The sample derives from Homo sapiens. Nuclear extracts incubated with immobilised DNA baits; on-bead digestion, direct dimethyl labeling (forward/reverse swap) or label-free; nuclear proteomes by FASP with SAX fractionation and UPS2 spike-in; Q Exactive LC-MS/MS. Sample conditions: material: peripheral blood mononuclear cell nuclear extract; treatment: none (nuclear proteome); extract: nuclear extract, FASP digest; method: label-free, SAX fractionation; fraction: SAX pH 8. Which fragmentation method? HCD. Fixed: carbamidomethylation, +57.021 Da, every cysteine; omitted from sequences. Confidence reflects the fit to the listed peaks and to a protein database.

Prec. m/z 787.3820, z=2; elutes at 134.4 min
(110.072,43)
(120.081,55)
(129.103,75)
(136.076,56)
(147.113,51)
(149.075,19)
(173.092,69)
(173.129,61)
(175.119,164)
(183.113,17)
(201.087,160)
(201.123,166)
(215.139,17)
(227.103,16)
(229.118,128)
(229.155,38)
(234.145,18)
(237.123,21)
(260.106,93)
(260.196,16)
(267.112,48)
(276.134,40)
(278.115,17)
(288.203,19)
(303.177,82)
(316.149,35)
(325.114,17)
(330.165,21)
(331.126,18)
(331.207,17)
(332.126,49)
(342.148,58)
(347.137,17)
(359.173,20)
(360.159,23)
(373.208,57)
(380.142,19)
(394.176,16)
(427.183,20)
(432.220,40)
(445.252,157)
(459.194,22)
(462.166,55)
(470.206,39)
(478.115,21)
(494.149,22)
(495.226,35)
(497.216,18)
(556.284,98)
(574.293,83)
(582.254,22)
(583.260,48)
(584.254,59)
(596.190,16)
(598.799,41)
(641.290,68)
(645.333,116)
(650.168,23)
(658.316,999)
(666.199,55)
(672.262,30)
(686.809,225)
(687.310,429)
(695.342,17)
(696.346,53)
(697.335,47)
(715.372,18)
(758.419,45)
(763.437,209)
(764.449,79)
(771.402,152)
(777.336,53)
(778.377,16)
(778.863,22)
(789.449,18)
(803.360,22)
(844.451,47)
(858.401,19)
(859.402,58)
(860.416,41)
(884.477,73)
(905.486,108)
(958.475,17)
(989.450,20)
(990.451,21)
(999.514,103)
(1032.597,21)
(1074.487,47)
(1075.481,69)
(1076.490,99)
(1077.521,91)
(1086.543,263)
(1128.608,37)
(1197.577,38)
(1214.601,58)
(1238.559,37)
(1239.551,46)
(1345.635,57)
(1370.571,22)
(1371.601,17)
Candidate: EVMQSDLIPEEQR
Reliability: 99%
PTMs: none; Formula: C65H108N18O25S; Theoretical neutral mass: 1572.7454 Da; Organism: Homo sapiens; Neutral mass: 1572.749 Da
What each peak is: 175.119 [y1 +R] | 303.177 [y2 +Q] | 432.220 [y3 +E] | 658.316 [y5 +PE] | 771.402 [y6 +I] | 884.477 [y7 +L] | 999.514 [y8 +D] | 1086.543 [y9 +S] | 1214.601 [y10 +Q] | 1345.635 [y11 +M] | 229.118 [b2 +EV] | 360.159 [b3 +M] | 803.360 [b7] | 641.290 [y5-NH3] | 1197.577 [y10-NH3] | 598.799 [y10-H2O²⁺] | 342.148 [b3-H2O] | 470.206 [b4-H2O] | 672.262 [b6-H2O] | 201.123 [a2] | 778.377 [parent-H2O²⁺] | 778.863 [parent-NH3²⁺] | 316.149 [int. SDL] | 331.126 [int. QSD] | 347.137 [int. MQS] | 359.173 [int. VMQ] | 462.166 [int. MQSD]